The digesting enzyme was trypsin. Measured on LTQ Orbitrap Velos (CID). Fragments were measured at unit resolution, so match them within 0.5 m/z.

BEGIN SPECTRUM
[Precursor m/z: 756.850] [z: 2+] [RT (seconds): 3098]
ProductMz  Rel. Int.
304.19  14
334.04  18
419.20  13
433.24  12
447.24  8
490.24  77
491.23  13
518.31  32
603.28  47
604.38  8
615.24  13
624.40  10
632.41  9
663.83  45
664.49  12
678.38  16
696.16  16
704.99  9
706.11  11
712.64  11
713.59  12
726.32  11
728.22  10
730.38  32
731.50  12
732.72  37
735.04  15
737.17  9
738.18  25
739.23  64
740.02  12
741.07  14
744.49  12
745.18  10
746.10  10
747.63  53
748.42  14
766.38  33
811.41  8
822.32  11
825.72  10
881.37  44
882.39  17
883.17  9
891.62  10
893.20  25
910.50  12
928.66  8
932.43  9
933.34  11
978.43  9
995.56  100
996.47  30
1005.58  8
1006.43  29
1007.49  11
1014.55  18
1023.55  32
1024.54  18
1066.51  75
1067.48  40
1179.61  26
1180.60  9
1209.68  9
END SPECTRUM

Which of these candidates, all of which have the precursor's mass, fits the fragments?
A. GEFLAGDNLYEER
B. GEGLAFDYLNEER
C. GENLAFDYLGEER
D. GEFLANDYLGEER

Option: D; peptide: GEFLANDYLGEER.

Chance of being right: 0.99
Peak assignments:
y2	304.19
b3	334.04
a4	419.20
y3	433.24
b4	447.24
y4	490.24
y4 M+1	491.23
b5	518.31
y5	603.28
y5 M+1	604.38
b6-NH3	615.24
b6	632.41
y11 2+	663.83
prec-H2O 2+	747.63
y6	766.38
y7	881.37
y7 M+1	882.39
b8	910.50
y8-NH3	978.43
y8	995.56
y8 M+1	996.47
b9-H2O	1005.58
b9-NH3	1006.43
b9-NH3 M+1	1007.49
b9	1023.55
b9 M+1	1024.54
y9	1066.51
y9 M+1	1067.48
y10	1179.61
y10 M+1	1180.60
b11	1209.68